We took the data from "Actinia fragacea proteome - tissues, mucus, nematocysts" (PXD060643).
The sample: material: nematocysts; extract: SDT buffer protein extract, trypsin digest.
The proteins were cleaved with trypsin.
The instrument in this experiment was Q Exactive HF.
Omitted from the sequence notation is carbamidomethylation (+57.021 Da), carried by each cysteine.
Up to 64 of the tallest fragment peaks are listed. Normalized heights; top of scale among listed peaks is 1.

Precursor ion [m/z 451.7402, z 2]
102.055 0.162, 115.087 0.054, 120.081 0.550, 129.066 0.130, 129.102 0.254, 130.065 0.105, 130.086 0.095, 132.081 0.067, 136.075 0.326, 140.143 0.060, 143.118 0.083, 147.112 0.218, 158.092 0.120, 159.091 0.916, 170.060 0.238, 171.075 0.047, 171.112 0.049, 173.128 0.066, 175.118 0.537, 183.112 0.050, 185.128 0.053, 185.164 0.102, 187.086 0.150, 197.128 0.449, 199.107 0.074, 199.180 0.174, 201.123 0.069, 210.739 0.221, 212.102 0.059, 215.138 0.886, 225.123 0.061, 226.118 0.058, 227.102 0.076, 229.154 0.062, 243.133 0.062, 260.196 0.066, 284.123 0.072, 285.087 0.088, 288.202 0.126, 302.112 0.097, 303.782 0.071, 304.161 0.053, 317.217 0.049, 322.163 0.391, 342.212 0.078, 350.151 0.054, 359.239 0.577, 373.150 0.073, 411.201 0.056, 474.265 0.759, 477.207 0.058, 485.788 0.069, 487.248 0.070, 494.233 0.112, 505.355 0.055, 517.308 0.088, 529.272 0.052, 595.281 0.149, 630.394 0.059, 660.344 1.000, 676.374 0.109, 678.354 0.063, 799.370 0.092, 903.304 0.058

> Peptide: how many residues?
Peptide length = 7 residues.

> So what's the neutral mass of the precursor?
901.466 Da. Working: subtract the proton mass 1.00728 from the m/z, then multiply by 2.

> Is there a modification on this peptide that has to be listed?
No modification to report.

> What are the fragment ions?
175.118,y1
288.202,y2
359.239,y3
474.265,y4
660.344,y5
243.133,b2
158.092,y1-NH3
342.212,y3-NH3
322.163,y5-NH3++
225.123,b2-H2O
411.201,b3-H2O
102.055,a1
215.138,a2
185.128,internal AL
302.112,internal WD
373.150,internal WDA
159.091,W immonium

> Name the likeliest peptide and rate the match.
EIWDALR
Conf.: very strong
Next best: n/a

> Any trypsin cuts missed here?
Zero.

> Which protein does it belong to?
Ubiquitin domain-containing protein 1-like (LOC116305466, A0A6P8IW42, Actinia tenebrosa), residues 71 to 77.